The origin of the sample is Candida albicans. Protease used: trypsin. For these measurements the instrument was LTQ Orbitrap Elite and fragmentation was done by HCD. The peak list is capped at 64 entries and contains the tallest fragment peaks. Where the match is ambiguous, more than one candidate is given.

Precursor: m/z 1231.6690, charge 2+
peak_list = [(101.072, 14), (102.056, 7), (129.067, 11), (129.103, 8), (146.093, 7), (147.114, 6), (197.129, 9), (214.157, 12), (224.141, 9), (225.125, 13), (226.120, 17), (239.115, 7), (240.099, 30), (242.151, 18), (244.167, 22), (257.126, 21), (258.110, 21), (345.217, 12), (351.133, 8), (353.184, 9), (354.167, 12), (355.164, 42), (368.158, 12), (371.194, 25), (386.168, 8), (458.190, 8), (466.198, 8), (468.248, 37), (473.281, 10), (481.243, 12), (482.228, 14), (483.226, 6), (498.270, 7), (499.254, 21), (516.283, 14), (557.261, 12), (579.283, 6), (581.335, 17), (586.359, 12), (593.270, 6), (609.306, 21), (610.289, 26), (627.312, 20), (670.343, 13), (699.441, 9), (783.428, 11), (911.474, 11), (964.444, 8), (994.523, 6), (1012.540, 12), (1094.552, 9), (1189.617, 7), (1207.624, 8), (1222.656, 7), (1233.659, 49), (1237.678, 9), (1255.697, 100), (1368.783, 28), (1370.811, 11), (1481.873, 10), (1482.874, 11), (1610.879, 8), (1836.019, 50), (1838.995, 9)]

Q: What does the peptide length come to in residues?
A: Residue count: 22.

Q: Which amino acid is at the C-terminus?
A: Lysine (K).

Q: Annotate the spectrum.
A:
m/z 147.114: y1 +K
m/z 244.167: y2 +P
m/z 345.217: y3 +T
m/z 586.359: y5 +LQ
m/z 699.441: y6 +L
m/z 1255.697: y12
m/z 1368.783: y13 +I
m/z 1481.873: y14 +I
m/z 1836.019: y17 +PQE
m/z 242.151: b2 +QL
m/z 371.194: b3 +E
m/z 499.254: b4 +Q
m/z 627.312: b5 +Q
m/z 1094.552: b9
m/z 129.103: y1-H2O
m/z 1237.678: y12-H2O
m/z 224.141: b2-H2O
m/z 225.125: b2-NH3
m/z 353.184: b3-H2O
m/z 354.167: b3-NH3
m/z 481.243: b4-H2O
m/z 482.228: b4-NH3
m/z 609.306: b5-H2O
m/z 610.289: b5-NH3
m/z 964.444: b8-NH3
m/z 1189.617: b10-H2O
m/z 101.072: a1
m/z 214.157: a2
m/z 1222.656: precursor-H2O²⁺
m/z 226.120: internal QP
m/z 240.099: internal EQ-H2O
m/z 257.126: internal QQ
m/z 258.110: internal EQ
m/z 355.164: internal PQE
m/z 368.158: internal EQQ-H2O
m/z 386.168: internal EQQ
m/z 458.190: internal PSGSE
m/z 468.248: internal PQEI
m/z 483.226: internal EQQP
m/z 557.261: internal PSGSEV
m/z 581.335: internal PQEII
m/z 102.056: Imm-E
m/z 1482.874: y14 M+1

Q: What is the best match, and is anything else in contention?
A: QLEQQPQEIIPSGSEVLLQTPK
Estimated probability: 99%
Other candidates: none found

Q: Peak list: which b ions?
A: b2, b3, b4, b5 and b9.

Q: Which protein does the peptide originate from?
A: Mitochondrial 37S ribosomal protein MRP1 (CAALFM_C301850WA, A0A1D8PJB1), residues 135 to 156.